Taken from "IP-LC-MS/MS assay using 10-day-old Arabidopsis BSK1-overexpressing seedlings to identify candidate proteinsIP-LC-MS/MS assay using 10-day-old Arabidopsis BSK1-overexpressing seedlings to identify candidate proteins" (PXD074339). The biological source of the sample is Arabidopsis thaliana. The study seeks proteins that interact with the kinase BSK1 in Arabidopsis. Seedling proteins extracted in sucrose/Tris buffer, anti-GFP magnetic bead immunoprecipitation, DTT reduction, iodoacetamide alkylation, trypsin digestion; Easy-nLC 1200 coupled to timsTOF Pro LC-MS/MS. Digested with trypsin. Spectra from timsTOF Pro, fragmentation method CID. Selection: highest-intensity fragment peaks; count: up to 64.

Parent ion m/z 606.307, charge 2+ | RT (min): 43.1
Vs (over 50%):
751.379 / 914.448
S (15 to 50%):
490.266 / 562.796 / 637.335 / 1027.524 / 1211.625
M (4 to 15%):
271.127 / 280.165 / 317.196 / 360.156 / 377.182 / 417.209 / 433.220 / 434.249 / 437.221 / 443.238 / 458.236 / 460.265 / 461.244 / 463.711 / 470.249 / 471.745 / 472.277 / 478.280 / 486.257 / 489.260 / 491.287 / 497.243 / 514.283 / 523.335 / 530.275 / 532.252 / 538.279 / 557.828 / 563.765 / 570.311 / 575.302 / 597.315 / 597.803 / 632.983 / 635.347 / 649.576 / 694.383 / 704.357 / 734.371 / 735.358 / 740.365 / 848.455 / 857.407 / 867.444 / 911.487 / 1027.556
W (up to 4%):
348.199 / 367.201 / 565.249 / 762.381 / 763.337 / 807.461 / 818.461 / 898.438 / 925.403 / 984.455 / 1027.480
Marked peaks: 280.165: b3-H2O | 360.156: y3-NH3 | 377.182: y3 | 443.238: b4-H2O | 461.244: b4 | 490.266: y4 | 562.796: y9 2+ | 597.803: prec-NH3 2+ | 637.335: y5 | 751.379: y6 | 914.448: y7 | 1027.524: y8
ID: SPLYNFISDR - near certain, 99%
Explained intensity: 49%; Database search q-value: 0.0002; Observed mass: 1210.599 Da; Order not fixed by the main ion series: S8-R10